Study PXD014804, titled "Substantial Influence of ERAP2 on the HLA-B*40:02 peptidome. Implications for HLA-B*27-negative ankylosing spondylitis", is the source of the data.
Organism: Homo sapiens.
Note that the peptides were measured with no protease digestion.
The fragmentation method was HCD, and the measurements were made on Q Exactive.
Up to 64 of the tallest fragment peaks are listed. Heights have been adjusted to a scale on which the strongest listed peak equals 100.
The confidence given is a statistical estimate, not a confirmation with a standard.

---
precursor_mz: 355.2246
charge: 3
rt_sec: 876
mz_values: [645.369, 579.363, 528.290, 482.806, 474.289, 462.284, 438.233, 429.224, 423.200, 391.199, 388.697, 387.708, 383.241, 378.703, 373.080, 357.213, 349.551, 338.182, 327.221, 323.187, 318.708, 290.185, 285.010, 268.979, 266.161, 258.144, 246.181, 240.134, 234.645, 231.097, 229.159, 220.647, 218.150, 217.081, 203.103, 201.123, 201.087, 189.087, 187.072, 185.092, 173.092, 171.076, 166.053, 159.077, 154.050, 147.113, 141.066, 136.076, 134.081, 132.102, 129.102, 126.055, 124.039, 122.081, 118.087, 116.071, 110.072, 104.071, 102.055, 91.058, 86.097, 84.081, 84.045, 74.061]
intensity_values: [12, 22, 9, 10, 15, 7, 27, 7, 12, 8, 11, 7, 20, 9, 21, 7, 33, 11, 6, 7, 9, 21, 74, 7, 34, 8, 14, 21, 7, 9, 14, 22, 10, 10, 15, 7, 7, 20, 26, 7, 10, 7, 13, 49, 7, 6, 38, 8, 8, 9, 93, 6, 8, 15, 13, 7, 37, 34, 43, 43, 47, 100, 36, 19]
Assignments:
y1	118.087
y2	246.181
y3	383.241
y5	579.363
y5²⁺	290.185
b2	258.144
b2-H2O	240.134
b4-NH3²⁺	234.645
parent-NH3³⁺	349.551
immonium E-H2O	84.045
immonium K-NH3	84.081
immonium E	102.055
immonium H	110.072
Call: KEKVPVHKV (confidence 0.98)
Mass error: -2.8 ppm
Backbone bonds with an ion: 5 of 8
Protein's organism: Homo sapiens
Precursor neutral mass: 1062.652 Da